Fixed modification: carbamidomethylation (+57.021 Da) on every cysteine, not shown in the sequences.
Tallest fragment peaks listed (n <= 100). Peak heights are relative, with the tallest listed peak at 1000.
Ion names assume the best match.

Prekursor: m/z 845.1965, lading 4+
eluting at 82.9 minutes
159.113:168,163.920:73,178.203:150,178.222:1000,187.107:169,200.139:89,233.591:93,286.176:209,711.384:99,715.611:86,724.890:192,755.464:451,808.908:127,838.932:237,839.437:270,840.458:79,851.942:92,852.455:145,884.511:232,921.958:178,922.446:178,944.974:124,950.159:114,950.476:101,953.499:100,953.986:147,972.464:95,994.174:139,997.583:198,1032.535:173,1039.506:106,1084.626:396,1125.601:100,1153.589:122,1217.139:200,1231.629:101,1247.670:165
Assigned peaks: a2 at 159.11, b2 at 187.11, b3 at 286.18, b14^2 at 724.89, y7 at 755.46, b16^2 at 838.93, b16^2 13C at 839.44, y8 at 884.51, b18^2 at 944.97, y25^3 at 950.16, y9 at 997.58, y10 at 1084.63, y11 at 1247.67
Candidates, best first:
* SVVLMSHLGRPDGVPMPDK[GG]YSLEPVAVELK	fairly high, 90%
Chemical formula: C150H245N39O45S2 | Calculated mass: 3376.7523 Da | Organism: Homo sapiens | Order taken from the database: S1-V2, L4-M5, S6-V14, P15-M16, P17-D18, P24-K30

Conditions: The sample was obtained from Homo sapiens. The sample: strain: HEK293T; material: cells; genotype: mysterin wild type overexpression; extract: K-ε-GG ubiquitin remnant peptide enrichment. The digesting enzyme was trypsin. Spectra were acquired by HCD fragmentation; the instrument was Orbitrap Fusion Lumos.